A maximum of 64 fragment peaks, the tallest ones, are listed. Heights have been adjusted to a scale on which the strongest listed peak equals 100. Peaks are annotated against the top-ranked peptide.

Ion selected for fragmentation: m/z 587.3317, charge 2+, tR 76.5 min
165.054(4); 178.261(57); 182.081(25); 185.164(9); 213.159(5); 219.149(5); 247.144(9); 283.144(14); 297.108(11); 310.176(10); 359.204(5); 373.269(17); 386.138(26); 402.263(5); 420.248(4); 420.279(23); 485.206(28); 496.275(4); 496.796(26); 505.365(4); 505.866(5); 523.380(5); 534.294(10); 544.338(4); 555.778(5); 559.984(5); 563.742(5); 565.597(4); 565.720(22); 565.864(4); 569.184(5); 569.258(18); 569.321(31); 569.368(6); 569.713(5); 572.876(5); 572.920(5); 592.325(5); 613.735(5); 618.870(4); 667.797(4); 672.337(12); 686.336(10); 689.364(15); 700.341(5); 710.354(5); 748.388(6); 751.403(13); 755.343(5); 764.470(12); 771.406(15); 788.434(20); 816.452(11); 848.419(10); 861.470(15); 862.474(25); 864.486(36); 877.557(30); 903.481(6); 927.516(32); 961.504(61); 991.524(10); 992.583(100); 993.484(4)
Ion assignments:
  182.081 y1
  297.108 y2
  686.336 y5
  927.516 y7
  247.144 b2
  764.470 b6
  877.557 b7
  992.583 b8
  496.796 b8++
  219.149 a2
Potential peptides:
#1 VFLKYILDY [98%]
Elemental formula: C60H88N10O14
Calculated mass: 1172.6481 Da
Precursor mass error: +0.6 ppm
Bonds covered: 5 of 8
Source protein: Small subunit processome component 20 homolog (UTP20, O75691)
Organism: Homo sapiens
Probably mixed in: VIIDFYLKY (2+, m/z 587.33): b2 213.159, y2 310.176, b6 751.403, y6 848.419, b7 864.486, y7 961.504

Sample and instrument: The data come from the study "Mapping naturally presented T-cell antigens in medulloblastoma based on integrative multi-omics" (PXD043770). The analysed material came from Homo sapiens. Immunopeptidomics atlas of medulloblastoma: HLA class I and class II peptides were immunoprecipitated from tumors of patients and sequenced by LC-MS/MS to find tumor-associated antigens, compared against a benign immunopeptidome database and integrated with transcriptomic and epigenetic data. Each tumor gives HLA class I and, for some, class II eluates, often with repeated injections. Conditions of this sample: material: brain tumor tissue; clinical group: medulloblastoma; extract: HLA class I immunoprecipitation (W6/32). A protease was not used on the sample before the peptides were measured. Instrument and fragmentation method: Orbitrap Fusion Lumos, CID.